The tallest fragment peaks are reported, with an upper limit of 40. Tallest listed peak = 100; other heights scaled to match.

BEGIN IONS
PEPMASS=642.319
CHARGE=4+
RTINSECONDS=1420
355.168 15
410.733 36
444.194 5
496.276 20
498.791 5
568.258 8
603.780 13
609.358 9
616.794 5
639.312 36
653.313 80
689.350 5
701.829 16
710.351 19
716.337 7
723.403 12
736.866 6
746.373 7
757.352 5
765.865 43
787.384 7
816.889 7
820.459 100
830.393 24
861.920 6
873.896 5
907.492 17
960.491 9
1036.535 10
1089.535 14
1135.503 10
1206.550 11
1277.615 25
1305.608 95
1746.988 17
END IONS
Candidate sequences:
#1 SEENFKREDAVPQESPNISYVK - 90%
Molecular formula: C111H172N30O40; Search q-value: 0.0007; Residues the ladder does not order: S1-D9, S19-K22
What each peak is:
  820.459 y7
  1305.608 b11
  653.313 b11^2
  765.865 b13^2
  410.733 y7^2
  1277.615 a11
  830.393 b14^2
  496.276 y4
  907.492 y8
  701.829 b12^2
  603.780 b10^2
  723.403 y6
  1206.550 b10
  1036.535 y9
  1135.503 b9
  609.358 y5
  568.258 b9^2
  873.896 b15^2
  757.352 b13-NH3^2

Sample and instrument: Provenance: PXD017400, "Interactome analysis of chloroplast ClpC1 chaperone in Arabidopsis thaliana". The sample was sourced from Arabidopsis thaliana. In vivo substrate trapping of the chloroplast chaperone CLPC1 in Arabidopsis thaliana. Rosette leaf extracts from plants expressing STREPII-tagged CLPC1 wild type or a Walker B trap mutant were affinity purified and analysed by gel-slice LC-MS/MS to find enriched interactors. Sample conditions: material: rosette leaf, StrepTactin affinity eluate. The digesting enzyme was trypsin. MS instrument: Q Exactive.